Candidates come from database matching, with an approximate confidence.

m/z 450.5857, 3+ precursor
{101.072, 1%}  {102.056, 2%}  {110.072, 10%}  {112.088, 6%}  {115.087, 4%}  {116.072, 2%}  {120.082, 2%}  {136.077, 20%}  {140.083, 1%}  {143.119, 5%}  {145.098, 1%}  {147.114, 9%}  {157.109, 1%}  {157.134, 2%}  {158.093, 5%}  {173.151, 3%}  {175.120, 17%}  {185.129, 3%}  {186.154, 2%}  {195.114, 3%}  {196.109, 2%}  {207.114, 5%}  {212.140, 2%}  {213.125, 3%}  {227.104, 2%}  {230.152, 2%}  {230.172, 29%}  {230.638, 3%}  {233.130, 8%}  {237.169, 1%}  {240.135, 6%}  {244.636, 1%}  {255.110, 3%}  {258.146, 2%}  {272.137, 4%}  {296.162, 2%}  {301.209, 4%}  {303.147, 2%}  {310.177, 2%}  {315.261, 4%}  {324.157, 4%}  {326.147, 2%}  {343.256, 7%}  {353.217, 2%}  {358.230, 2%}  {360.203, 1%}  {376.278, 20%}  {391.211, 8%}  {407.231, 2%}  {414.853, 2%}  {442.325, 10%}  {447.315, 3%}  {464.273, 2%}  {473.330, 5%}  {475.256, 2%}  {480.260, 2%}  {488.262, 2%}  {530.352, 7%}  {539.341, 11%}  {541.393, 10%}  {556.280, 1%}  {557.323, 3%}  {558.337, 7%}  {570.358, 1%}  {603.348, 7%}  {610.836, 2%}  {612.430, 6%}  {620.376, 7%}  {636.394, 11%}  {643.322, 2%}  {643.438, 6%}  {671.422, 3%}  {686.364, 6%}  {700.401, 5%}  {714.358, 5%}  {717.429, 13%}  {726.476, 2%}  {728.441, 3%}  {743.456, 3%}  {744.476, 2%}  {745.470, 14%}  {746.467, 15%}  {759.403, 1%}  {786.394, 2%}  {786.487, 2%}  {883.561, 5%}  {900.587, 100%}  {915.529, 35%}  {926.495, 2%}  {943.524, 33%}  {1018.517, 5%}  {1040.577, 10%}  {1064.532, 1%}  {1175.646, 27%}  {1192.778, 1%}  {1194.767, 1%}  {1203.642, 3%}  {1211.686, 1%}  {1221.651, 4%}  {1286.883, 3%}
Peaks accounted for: y(1) at 376.278, y(2) at 539.341, y(3) at 636.394, b(3) at 391.211, b(3)^2 at 196.109, b(4) at 488.262, b(4)^2 at 244.636, b(6) at 714.358, a(2) at 207.114, a(6) at 686.364, Imm-E at 102.056, Imm-R-NH3 at 112.088, Imm-Y at 136.077, intact tag at 230.172
Proposed peptide: AYRPPEPYK[TMT6plex] [60%]
Observed mass: 1348.735 Da

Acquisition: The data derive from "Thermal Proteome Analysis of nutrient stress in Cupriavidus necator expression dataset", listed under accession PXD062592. Species: Cupriavidus necator H16. Recorded for this sample: strain: H16; material: cells. Protein cleavage by trypsin. Data were collected on Q Exactive. Fragment m/z values are singly charged equivalents where a charge could be assigned, and as recorded otherwise.